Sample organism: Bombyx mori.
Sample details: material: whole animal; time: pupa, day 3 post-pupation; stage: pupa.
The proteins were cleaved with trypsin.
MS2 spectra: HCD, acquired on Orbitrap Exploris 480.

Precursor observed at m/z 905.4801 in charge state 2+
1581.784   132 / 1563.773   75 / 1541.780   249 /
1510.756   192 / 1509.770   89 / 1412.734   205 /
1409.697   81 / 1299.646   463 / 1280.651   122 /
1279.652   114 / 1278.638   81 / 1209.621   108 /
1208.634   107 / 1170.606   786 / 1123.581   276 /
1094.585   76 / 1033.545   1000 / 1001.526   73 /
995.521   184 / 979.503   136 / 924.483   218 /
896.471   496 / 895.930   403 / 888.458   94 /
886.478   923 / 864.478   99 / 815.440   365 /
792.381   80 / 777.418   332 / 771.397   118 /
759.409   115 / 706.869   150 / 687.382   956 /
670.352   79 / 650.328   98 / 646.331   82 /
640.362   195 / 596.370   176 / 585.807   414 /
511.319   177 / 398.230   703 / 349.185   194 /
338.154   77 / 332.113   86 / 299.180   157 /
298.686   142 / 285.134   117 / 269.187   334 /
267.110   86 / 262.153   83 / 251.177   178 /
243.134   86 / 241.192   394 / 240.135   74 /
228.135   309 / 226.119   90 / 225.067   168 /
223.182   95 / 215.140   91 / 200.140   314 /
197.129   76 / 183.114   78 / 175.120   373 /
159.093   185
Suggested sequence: (+42.01)-LLELEHFAQPQISSR (high)
Modified residues: acetylation on the N-terminus
Molecular formula: C81H128N22O25
Theoretical neutral mass: 1808.9421 Da
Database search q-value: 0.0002
Precursor neutral mass: 1808.946 Da
Order not shown by the fragments: L1-L2, P10-I12
Peak identities:
175.12	y1
262.15	y2
349.19	y3
687.38	y6
815.44	y7
886.48	y8
1033.55	y9
1170.61	y10
585.81	y10++
1299.65	y11
650.33	y11++
1412.73	y12
706.87	y12++
1541.78	y13
771.40	y13++
269.19	b2
398.23	b3
511.32	b4
640.36	b5
777.42	b6
924.48	b7
995.52	b8
1123.58	b9
670.35	y6-NH3
251.18	b2-H2O
759.41	b6-H2O
241.19	a2
896.47	precursor-H2O++
215.14	internal-LE-CO
226.12	internal-QP
243.13	internal-LE
267.11	internal-EH
285.13	internal-HF